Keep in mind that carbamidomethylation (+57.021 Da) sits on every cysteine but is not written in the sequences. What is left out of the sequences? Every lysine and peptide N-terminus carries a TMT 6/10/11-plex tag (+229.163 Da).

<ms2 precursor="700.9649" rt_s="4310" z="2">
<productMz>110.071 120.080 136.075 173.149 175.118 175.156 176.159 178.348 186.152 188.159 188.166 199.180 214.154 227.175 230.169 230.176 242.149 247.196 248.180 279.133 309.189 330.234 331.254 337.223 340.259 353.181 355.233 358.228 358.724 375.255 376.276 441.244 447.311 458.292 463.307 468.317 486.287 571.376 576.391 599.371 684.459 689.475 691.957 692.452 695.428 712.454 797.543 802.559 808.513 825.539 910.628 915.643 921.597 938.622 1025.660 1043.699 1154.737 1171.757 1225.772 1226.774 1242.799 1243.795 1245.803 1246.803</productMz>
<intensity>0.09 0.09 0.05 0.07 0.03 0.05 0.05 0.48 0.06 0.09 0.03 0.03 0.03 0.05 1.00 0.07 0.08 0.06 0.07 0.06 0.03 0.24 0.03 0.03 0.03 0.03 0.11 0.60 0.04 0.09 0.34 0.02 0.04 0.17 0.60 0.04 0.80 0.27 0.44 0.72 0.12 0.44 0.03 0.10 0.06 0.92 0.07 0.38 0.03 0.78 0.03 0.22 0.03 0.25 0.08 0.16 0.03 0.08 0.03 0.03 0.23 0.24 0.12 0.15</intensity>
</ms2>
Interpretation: QQLLLISK
Confidence: very high, 99%
Alternatives: none close
PTMs: only the fixed ones | Formula: C59[13C]8H119N13[15N]2O16 | Monoisotopic mass: 1399.9168 Da | Explained intensity: 78% | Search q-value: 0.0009 | From protein: Conserved oligomeric Golgi complex subunit 7 (COG7, P83436) | Location: 592-599 | Taxon: Homo sapiens | Order taken from the database: none
Ion assignments: internal LL-CO = 199.180; internal QL-CO = 214.154; internal LL = 227.175; whole tag = 230.169; internal QL = 242.149; a1 = 330.234; internal LLL = 340.259; internal QLL = 355.233; b1 = 358.228; y1 = 376.276; a2 = 458.292; y2 = 463.307; internal QLLL = 468.317; b2 = 486.287; a3 = 571.376; y3 = 576.391; b3 = 599.371; a4 = 684.459; y4 = 689.475; parent-H2O(2+) = 691.957; parent-NH3(2+) = 692.452; b4-NH3 = 695.428; b4 = 712.454; a5 = 797.543; y5 = 802.559; b5-NH3 = 808.513; b5 = 825.539; a6 = 910.628; y6 = 915.643; b6-NH3 = 921.597; b6 = 938.622; b7 = 1025.660; y7 = 1043.699

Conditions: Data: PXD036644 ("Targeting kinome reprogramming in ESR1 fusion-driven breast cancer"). Species in the dataset: Homo sapiens and Mus musculus. Recorded for this sample: material: patient-derived xenograft tumor; clinical group: ER-positive breast cancer; fraction: 04. Proteolysis was carried out with trypsin. The instrument in this experiment was LTQ Orbitrap; ions were fragmented by HCD.